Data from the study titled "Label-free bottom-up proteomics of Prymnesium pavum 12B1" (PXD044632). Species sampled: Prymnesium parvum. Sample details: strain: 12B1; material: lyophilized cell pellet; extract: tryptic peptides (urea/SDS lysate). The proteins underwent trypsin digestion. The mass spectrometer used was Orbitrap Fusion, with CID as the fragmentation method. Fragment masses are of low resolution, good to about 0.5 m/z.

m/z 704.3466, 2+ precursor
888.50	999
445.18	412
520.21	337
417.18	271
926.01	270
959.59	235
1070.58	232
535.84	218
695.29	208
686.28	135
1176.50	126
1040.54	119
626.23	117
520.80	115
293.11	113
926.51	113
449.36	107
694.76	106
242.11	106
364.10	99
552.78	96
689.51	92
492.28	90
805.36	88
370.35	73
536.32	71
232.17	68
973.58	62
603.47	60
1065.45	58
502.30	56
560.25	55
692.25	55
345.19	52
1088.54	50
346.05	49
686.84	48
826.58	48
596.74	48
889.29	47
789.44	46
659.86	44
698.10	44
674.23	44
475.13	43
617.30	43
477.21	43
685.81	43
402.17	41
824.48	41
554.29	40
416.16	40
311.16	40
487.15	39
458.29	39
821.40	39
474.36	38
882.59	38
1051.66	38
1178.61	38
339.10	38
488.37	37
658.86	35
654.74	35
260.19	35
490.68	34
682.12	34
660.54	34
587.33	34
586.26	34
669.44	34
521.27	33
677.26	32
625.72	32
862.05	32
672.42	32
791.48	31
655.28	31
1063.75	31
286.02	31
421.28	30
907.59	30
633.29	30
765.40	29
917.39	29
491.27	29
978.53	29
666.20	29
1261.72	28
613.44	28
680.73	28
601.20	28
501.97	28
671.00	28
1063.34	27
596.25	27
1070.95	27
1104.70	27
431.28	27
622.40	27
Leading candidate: GVYEAPGM(ox)ELLGR
Estimated confidence: near certain, 99%
Modifications: oxidation on M8 | Share of listed intensity explained: 46% | Bond coverage: 10 of 12 | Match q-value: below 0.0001 | Source protein: argininosuccinate synthase (AB1Y20_014531, A0AB34IC99) | Taxon: Prymnesium parvum | Measured neutral mass: 1406.679 Da | Order not fixed by the main ion series: G1-V2, G12-R13
Peak identities: 232.17: y(2); 345.19: y(3); 421.28: a(4); 431.28: b(4)-H2O; 445.18: y(8)^2; 449.36: b(4); 458.29: y(4); 492.28: a(5); 502.30: b(5)-H2O; 520.21: b(5); 535.84: y(10)-H2O^2; 587.33: y(5); 617.30: b(6); 626.23: y(11)^2; 674.23: b(7); 695.29: precursor-H2O^2; 791.48: y(7); 821.40: b(8); 888.50: y(8); 959.59: y(9); 1070.58: y(10)-H2O; 1088.54: y(10); 1176.50: b(11)